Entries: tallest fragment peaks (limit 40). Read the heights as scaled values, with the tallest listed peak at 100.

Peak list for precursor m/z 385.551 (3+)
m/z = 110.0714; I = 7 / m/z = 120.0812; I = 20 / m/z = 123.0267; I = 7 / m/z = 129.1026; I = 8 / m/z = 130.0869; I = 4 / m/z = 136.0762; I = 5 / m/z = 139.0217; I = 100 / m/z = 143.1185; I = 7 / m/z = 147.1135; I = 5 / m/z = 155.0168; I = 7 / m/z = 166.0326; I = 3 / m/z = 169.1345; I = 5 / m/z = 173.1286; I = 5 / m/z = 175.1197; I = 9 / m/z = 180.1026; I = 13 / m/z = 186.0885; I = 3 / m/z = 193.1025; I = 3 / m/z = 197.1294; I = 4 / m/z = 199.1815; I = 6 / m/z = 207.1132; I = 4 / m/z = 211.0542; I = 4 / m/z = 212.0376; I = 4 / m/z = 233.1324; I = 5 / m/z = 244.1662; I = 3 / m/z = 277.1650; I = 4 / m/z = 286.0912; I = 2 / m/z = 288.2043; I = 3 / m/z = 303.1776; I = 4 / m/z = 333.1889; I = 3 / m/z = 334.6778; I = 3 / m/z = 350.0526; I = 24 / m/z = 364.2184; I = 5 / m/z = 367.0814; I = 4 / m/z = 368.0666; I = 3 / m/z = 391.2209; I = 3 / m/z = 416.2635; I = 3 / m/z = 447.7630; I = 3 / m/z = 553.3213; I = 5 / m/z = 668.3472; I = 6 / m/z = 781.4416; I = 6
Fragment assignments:
- Imm-H, 110.0714
- y1, 175.1197
- b2-CH4SO, 197.1294
- a2, 233.1324
- y4++, 277.1650
- y2, 303.1776
- y5++, 334.6778
- parent-CH4SO+++, 364.2184
- y6++, 391.2209
- y3, 416.2635
- y7++, 447.7630
- y4, 553.3213
- y5, 668.3472
- y6, 781.4416
Ranked matches: {"LM[+15.9949]ILDHIQR": "confident"}
Formula: C50H87N15O14S; Calculated mass: 1153.6278 Da; Backbone bonds with an ion: 7 of 8; Stretches of unproven order: L1-M2

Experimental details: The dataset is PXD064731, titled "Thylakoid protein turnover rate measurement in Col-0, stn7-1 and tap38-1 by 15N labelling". The sample was obtained from Arabidopsis thaliana. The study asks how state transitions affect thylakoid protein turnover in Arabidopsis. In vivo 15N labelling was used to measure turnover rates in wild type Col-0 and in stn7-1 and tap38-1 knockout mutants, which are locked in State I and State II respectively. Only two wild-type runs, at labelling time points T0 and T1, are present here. Conditions of this sample: strain: Col-0; genotype: wild type; treatment: 15N metabolic labelling. Proteolytic enzyme: trypsin. Instrument used: Orbitrap Exploris 240. Fragmentation used: HCD.